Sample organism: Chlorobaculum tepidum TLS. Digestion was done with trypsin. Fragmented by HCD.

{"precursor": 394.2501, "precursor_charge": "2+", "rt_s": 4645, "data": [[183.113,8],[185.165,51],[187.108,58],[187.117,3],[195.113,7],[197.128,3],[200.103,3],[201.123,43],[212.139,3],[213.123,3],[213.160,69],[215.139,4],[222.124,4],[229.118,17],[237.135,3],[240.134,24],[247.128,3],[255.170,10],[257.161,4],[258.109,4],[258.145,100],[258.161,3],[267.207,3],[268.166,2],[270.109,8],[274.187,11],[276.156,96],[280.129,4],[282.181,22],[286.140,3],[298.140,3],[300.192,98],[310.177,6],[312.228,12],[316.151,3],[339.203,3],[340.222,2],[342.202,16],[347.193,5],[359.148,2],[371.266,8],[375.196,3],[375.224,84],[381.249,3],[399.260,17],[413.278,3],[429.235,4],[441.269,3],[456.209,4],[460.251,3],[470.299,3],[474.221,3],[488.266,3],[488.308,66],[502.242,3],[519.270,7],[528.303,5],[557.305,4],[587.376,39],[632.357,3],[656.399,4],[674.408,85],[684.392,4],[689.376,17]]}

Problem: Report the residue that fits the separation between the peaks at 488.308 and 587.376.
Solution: For a gap of 99.068, the match is valine (V), with residue mass 99.068.

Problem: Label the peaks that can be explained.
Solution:
y2 +EK: 276.156
y3 +V: 375.224
y4 +L: 488.308
y5 +V: 587.376
y6 +S: 674.408
b2 +LS: 201.123
b3 +V: 300.192
b4 +L: 413.278
y2-H2O: 258.145
y4-H2O: 470.299
y6-H2O: 656.399
b2-H2O: 183.113
b3-H2O: 282.181
VL-CO internal: 185.165
SV internal: 187.108
VL internal: 213.160
VE internal: 229.118
VLV internal: 312.228
LVE internal: 342.202
SVLV internal: 399.260
VLVE internal: 441.269

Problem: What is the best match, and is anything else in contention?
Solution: LSVLVEK
Confidence: secure

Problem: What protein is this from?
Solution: Isoleucine--tRNA ligase (ileS, Q8KFL5), residues 269 to 275.

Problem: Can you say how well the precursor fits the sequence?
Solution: +0.7 ppm, based on a calculated m/z of 394.2498.

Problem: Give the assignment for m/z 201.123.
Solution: The ion b2 gives the peak at m/z 201.123; it corresponds to the first 2 residues (LS), charge 1+.